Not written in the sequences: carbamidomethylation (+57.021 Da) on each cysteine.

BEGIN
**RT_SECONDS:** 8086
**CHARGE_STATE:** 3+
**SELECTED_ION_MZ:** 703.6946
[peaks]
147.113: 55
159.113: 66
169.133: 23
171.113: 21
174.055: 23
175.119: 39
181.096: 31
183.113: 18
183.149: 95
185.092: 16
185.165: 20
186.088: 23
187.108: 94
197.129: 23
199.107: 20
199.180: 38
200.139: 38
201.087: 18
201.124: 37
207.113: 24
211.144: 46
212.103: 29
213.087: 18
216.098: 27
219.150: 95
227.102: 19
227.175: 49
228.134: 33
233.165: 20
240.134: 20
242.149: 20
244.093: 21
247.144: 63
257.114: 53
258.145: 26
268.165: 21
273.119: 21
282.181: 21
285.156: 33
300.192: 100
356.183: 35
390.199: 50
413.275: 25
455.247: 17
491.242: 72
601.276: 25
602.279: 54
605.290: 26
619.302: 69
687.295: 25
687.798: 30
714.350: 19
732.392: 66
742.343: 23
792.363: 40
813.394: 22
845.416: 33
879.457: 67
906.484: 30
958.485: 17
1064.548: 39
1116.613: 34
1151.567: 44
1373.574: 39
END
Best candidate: SVLLLPIGAADDMAHSQNEK
Confidence: very high
Could also be: none close
Monoisotopic mass: 2108.0572 Da; Precursor error: +2.3 ppm; Backbone bonds with an ion: 10 of 19; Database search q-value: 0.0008; Protein match: Peptidase M20 dimerisation domain-containing protein (pes-9, O18000); Observed mass: 2108.062 Da
Fragment matches: 147.113 y1; 159.113 a2; 187.108 b2; 242.149 int IGA; 258.145 y2-H2O; 268.165 int PIG; 282.181 b3-H2O; 300.192 b3; 390.199 y3; 413.275 b4; 605.290 y5; 687.295 y13++; 687.798 y13++ isotope; 742.343 y6; 792.363 y15++; 813.394 y7; 1373.574 y13

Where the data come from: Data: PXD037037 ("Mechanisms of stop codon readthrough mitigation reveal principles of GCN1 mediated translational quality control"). Species listed for the study: Caenorhabditis elegans and Homo sapiens. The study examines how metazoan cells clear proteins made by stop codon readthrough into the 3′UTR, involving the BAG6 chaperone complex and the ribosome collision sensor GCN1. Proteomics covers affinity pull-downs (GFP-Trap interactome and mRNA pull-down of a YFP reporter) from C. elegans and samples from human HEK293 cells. The digestion used trypsin. The peptide ions were fragmented by HCD; the mass spectrometer was Q Exactive HF.